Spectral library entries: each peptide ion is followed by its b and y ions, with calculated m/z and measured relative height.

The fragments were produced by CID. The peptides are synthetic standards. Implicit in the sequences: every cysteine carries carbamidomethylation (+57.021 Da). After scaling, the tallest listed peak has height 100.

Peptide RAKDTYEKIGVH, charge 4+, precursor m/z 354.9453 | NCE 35
119.418;1 b3 3+
156.077;33 y1
157.761;1 b4 3+
213.129;48 y4 2+
228.146;15 b2
236.137;57 b4 2+
245.798;1 b6 3+
255.145;18 y2
277.176;100 y5 2+
282.489;8 y7 3+
286.661;3 b5 2+
288.812;2 b7 3+
312.167;75 y3
316.171;8 y8 3+
331.510;10 b8 3+
341.698;28 y6 2+
368.193;4 b6 2+
369.205;25 b9 3+
388.212;2 b10 3+
397.212;12 y10 3+
420.891;14 y11 3+
423.229;36 y7 2+
425.251;26 y4
432.714;13 b7 2+
471.267;11 b4
473.753;48 y8 2+
496.762;80 b8 2+
531.267;21 y9 2+
553.346;14 y5
630.833;3 y11 2+
682.388;5 y6
864.421;1 b7

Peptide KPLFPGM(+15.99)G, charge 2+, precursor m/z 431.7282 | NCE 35
223.075;6 y2
226.155;9 b2
280.096;3 y3
339.239;18 b3
377.149;100 y4
394.212;69 b7 2+
486.307;99 b4
524.217;22 y5
583.360;3 b5
637.301;6 y6
640.382;13 b6
734.354;2 y7

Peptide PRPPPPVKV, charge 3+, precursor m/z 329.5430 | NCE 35
118.086;3 y1
176.111;2 b3 2+
221.655;2 y4 2+
224.637;60 b4 2+
246.181;4 y2
254.161;12 b2
270.181;5 y5 2+
273.163;54 b5 2+
318.708;2 y6 2+
321.690;12 b6 2+
345.250;5 y3
351.214;12 b3
367.234;14 y7 2+
371.224;2 b7 2+
435.271;6 b8 2+
442.302;100 y4
445.285;10 y8 2+
448.267;7 b4
539.355;11 y5
545.319;4 b5

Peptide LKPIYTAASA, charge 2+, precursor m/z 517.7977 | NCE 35
177.087;9 y2
242.186;33 b2
248.124;3 y3
319.161;3 y4
339.239;2 b3
394.239;2 b7 2+
420.209;15 y5
429.758;7 b8 2+
452.323;13 b4
461.256;3 y9 2+
473.274;16 b9 2+
583.272;19 y6
615.386;15 b5
716.434;8 b6
787.471;10 b7
793.409;100 y8
858.508;35 b8
945.540;4 b9

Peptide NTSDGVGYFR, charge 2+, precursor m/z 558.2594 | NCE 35
175.119;2 y1
216.098;28 b2
303.130;2 b3
322.187;18 y2
418.157;10 b4
450.714;3 y8 2+
475.178;3 b5
485.251;11 y3
501.238;12 y9 2+
542.272;78 y4
574.247;16 b6
631.268;3 b7
641.341;8 y5
698.362;27 y6
794.332;7 b8
813.389;29 y7
900.421;100 y8
941.400;2 b9

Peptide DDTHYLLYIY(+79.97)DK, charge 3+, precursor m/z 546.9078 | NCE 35
235.088;2 b4 2+
262.140;4 y2
309.630;32 y4 2+
332.109;2 b3
373.161;7 b6 2+
391.162;96 y5 2+
429.703;57 b7 2+
447.704;21 y6 2+
469.168;3 b4
504.246;11 y7 2+
505.169;80 y3
511.235;100 b8 2+
567.777;34 b9 2+
585.778;2 y8 2+
618.253;74 y4
632.231;10 b5
654.307;4 y9 2+
689.292;10 b10 2+
704.831;7 y10 2+
745.315;17 b6
746.805;17 b11 2+
762.345;1 y11 2+
781.317;51 y5
858.399;52 b7
894.401;3 y6
1007.485;1 y7
1021.463;26 b8

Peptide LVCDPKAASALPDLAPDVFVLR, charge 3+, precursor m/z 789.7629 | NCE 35
423.248;4 y7 2+
458.766;1 y8 2+
488.217;3 b4
507.258;8 b10 2+
534.340;3 y4
563.800;26 b11 2+
572.822;1 y10 2+
585.270;1 b5
612.326;4 b12 2+
621.348;87 y11 2+
633.408;3 y5
669.840;7 b13 2+
677.890;3 y12 2+
713.365;2 b6
726.382;29 b14 2+
748.435;7 y6
756.925;3 y14 2+
761.900;100 b15 2+
810.427;2 b16 2+
827.962;1 y16 2+
845.488;82 y7
855.439;3 b8
892.009;2 y17 2+
916.525;20 y8
917.474;12 b18 2+
940.536;2 y18 2+
942.471;2 b9
991.009;2 b19 2+
998.049;2 y19 2+
1013.508;13 b10
1029.609;4 y9
1040.543;3 b20 2+
1078.064;5 y20 2+
1097.085;3 b21 2+
1126.593;40 b11
1127.599;23 y21 2+
1144.636;2 y10
1241.689;23 y11
1338.672;1 b13
1522.793;2 b15

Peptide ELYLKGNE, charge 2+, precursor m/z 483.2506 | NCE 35
148.060;9 y1
243.134;10 b2
262.103;4 y2
319.125;24 y3
362.187;53 y6 2+
406.197;5 b3
409.724;4 b7 2+
418.729;5 y7 2+
447.220;100 y4
519.281;2 b4
560.304;52 y5
647.376;1 b5
723.367;39 y6
818.441;4 b7

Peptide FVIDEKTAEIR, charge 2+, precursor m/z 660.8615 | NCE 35
247.144;16 b2
288.203;48 y2
359.216;6 y6 2+
360.228;4 b3
417.246;8 y3
423.738;11 y7 2+
452.742;2 b8 2+
475.255;9 b4
481.251;17 y8 2+
488.283;16 y4
517.264;5 b9 2+
537.793;100 y9 2+
573.806;4 b10 2+
587.327;23 y10 2+
589.330;77 y5
604.298;13 b5
717.425;36 y6
732.393;7 b6
833.440;9 b7
846.468;47 y7
904.477;9 b8
961.495;52 y8
1033.520;35 b9
1074.579;38 y9
1146.604;6 b10
1173.647;2 y10

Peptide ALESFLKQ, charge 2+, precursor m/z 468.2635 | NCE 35
147.076;31 y1
185.128;47 b2
275.171;35 y2
314.171;15 b3
376.203;12 y6 2+
388.255;26 y3
395.229;11 b7 2+
401.203;16 b4
432.745;8 y7 2+
535.324;18 y4
548.271;16 b5
622.356;56 y5
661.356;58 b6
751.398;100 y6
789.451;76 b7
864.483;1 y7

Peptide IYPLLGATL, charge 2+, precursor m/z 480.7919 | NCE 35
233.150;12 y2
277.155;10 b2
304.187;24 y3
361.208;50 y4
374.207;9 b3
474.292;21 y5
487.292;7 b4
587.376;2 y6
600.376;100 b5
657.397;48 b6
684.429;16 y7
728.434;24 b7
829.482;26 b8
847.492;5 y8

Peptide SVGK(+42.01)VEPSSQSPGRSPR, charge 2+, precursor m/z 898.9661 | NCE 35
272.172;4 y2
359.204;9 y3
414.235;5 b4
457.235;2 b9 2+
486.254;1 y9 2+
513.303;6 b5
515.305;2 y4
564.780;3 b11 2+
572.326;2 y5
578.297;100 y11 2+
613.307;36 b12 2+
641.817;2 b13 2+
642.346;9 b6
669.379;10 y6
692.352;7 y13 2+
739.398;15 b7
756.411;8 y7
777.405;7 y14 2+
805.916;14 y15 2+
811.910;1 b16 2+
826.430;2 b8
855.450;10 y16 2+
884.470;69 y8
971.502;4 y9
1041.521;8 b10
1058.534;2 y10
1128.553;5 b11
1155.587;26 y11
1225.606;3 b12
1284.629;4 y12
1383.698;2 y13
1438.729;10 b14
1525.760;8 b15
1622.813;4 b16